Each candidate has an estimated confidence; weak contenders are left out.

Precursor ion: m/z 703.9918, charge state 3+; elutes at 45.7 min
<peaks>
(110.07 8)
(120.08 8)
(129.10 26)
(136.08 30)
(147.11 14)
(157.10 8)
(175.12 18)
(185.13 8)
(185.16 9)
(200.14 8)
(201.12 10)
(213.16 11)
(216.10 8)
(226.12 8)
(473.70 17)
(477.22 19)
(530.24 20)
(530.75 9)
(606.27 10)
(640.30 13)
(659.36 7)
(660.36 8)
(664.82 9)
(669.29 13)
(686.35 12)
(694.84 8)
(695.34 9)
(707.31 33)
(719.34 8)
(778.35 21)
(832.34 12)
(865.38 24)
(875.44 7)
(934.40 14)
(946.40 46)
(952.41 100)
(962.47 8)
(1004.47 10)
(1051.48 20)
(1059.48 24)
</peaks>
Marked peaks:
175.12,y1 +R
477.22,y4 +GNM
707.31,y6 +TE
778.35,y7 +A
865.38,y8 +S
952.41,y9 +S
1051.48,y10 +V
669.29,b8
946.40,b10 +YN
473.70,b10 2+
1059.48,b11 +L
530.24,b11 2+
934.40,y9-H2O
185.16,internal LV-CO
213.16,internal LV
216.10,internal SGA
110.07,imm(H)
136.08,imm(Y)
Matches:
#1 TGHTSGAGYNLVSSATEGNMR [99%]
Formula: C85H136N28O33S
Intensity explained: 66%
Bond coverage: 9 of 20
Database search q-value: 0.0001
Species: Vibrio cholerae
Neutral mass: 2108.954 Da

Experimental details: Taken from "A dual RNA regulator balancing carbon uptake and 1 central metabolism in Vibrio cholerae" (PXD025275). The sample analysed here came from Vibrio cholerae O1 biovar El Tor str. N16961. Co-immunoprecipitation proteomics to identify proteins binding the small protein VcdP in Vibrio cholerae. Wild-type cells carrying an empty vector control or a SPA-tagged VcdP over-expression plasmid were pulled down with anti-FLAG antibody, in three replicates each. Sample conditions: material: cell lysate immunoprecipitate; genotype: wild type with SPA-tagged vcdP over-expression plasmid; treatment: anti-FLAG pull-down; medium: LB; time: mid-log phase. Enzyme used for proteolysis: trypsin. Instrument: Q Exactive Plus, HCD.